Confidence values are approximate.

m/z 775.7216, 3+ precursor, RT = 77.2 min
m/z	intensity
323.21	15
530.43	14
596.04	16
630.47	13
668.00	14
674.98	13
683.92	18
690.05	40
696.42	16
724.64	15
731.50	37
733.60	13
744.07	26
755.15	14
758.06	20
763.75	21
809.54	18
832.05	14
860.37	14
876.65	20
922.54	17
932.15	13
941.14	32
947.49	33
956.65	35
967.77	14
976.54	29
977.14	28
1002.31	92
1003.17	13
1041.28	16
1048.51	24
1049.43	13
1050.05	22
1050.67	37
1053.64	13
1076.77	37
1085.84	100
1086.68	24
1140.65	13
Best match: (tmtpro)-DLYILMSHTSGSAAEAFAH (0.99)
Modified residues: a TMTpro tag on the N-terminus
Chemical formula: C97[13C]7H158N24[15N]2O32S
Mass error: -0.1 ppm
Explained intensity: 54%
Cleavages seen: 14 of 18
Neutral mass: 2324.143 Da
Peptide ends: one end was not made by the enzyme
Order not fixed by the main ion series: D1-Y3, G11-A13
Identified fragments: y6(2+) (323.21), b9(2+) (690.05), b3 (696.42), b10-H2O(2+) (724.64), b10(2+) (733.60), b4 (809.54), b13-H2O(2+) (832.05), y9 (860.37), b14(2+) (876.65), b5 (922.54), b15-H2O(2+) (932.15), b15(2+) (941.14), y10 (947.49), b16(2+) (976.54), b17-H2O(2+) (1041.28), y11 (1048.51), y11 iso1 (1049.43), b17(2+) (1050.05), b6 (1053.64), b18-H2O(2+) (1076.77), b18(2+) (1085.84), b7 (1140.65)

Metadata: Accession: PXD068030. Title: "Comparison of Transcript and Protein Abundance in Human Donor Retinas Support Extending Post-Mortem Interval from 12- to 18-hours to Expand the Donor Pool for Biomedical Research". Species: Homo sapiens. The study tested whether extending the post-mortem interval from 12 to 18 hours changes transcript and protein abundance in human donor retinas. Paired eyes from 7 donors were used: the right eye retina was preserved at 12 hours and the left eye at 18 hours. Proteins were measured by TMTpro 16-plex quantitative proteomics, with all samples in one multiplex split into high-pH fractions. The sample: material: retina (macular punch inferior to fovea); mixed in multiplex: post-mortem interval 12 h and 18 h, 7 donors; fraction: high pH fraction 29% acetonitrile. Peptides were generated by digestion with trypsin. Instrument: Orbitrap Eclipse; fragmentation: CID. Fragment tolerance: 0.5 m/z.